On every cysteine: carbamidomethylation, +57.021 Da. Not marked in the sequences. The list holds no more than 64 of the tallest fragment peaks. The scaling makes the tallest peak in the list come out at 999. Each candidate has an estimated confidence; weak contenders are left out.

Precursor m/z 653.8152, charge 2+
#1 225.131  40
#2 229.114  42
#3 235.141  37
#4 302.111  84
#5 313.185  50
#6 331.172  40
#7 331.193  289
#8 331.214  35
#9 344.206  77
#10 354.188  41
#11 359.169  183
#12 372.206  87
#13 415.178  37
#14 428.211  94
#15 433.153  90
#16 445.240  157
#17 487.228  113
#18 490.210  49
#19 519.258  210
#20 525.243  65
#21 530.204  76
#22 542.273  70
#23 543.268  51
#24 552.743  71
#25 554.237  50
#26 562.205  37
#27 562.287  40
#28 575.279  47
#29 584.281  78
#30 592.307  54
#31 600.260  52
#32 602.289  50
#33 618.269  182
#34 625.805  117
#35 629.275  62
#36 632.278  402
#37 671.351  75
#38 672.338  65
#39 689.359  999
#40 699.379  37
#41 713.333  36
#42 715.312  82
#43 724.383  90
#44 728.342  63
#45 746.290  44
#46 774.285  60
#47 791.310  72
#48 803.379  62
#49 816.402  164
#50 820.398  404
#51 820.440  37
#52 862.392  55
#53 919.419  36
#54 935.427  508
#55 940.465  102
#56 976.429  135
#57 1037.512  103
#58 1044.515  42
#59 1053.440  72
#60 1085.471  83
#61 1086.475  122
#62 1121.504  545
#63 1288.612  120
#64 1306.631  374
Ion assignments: 331.193 y3 +PSK; 445.240 y4 +N; 592.307 y5 +F; 689.359 y6 +P; 820.398 y7 +M; 935.427 y8 +D; 1121.504 y9 +W; 372.206 b3 +GKW; 487.228 b4 +D; 618.269 b5 +M; 862.392 b7 +PF; 976.429 b8 +N; 313.185 y3-H2O; 428.211 y4-NH3; 575.279 y5-NH3; 671.351 y6-H2O; 672.338 y6-NH3; 803.379 y7-NH3; 552.743 y9-NH3++; 354.188 b3-H2O; 600.260 b5-H2O; 344.206 a3; 302.111 internal-WD; 359.169 internal-PFN; 433.153 internal-WDM; 490.210 internal-MPFN; 530.204 internal-WDMP
Peptide call: GKWDMPFNPSK (99%)
Modified residues: none
Theoretical neutral mass: 1305.6176 Da
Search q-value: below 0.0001
Measured neutral mass: 1305.616 Da
Order not fixed by the main ion series: G1-K2, P9-K11

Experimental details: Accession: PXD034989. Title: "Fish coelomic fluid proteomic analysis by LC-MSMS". Proteins were digested with trypsin. MS used: timsTOF Pro.